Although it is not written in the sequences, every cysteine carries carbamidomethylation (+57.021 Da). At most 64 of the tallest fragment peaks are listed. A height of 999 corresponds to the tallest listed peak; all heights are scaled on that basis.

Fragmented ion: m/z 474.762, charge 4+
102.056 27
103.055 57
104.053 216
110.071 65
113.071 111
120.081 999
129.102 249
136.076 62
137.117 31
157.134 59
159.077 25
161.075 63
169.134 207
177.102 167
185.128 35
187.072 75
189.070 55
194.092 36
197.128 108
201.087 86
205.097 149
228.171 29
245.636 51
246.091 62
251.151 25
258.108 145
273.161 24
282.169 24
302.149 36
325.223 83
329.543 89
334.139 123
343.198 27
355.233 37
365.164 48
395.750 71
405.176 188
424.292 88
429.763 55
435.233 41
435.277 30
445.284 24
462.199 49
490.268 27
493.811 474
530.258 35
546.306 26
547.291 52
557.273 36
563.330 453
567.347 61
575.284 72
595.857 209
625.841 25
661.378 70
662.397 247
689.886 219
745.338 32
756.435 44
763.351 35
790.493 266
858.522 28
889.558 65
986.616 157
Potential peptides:
- FGEAIGMGFPVKVPYRK: firm, 99%
PTMs: none | Chemical formula: C90H138N22O21S | Backbone bonds with an ion: 12 of 16 | Residues whose order the peaks leave open: F1-G2, P14-K17
Ion assignments: 120.081 is imm. F, 493.811 is y8++, 563.330 is y4, 790.493 is y6, 129.102 is y1-H2O, 662.397 is y5, 689.886 is y12++, 104.053 is imm. M, 595.857 is y10++, 169.134 is internal PV-CO, 405.176 is b4, 177.102 is a2, 986.616 is y8, 205.097 is b2, 258.108 is internal GEA, 334.139 is b3, 197.128 is internal PV, 329.543 is y8+++, 424.292 is internal PVKV, 201.087 is internal EA, 325.223 is internal PVK, 187.072 is internal GE, 575.284 is b6, 395.750 is y6++, 661.378 is y11++, 889.558 is y7, 161.075 is internal GM-CO, 136.076 is imm. Y, 246.091 is internal GMG, 567.347 is y9++, 157.134 is internal AI-CO, 189.070 is internal GM, 547.291 is a6, 557.273 is b6-H2O, 302.149 is internal GFP, 185.128 is internal AI, 763.351 is b8, 745.338 is b8-H2O, 228.171 is internal VK, 102.056 is imm. E, 546.306 is y4-NH3, 159.077 is internal GE-CO, 445.284 is y7++, 282.169 is y4++

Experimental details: This sample is of Homo sapiens origin. Sample conditions: extract: whole proteome; method: triplex SILAC (light/medium/heavy), basic reversed-phase fractionation, Q Exactive; silac mix: light DMSO, medium lenalidomide 1 uM, heavy lenalidomide 10 uM; fraction: 05. The proteins had been digested by trypsin. Peptide fragmentation: HCD.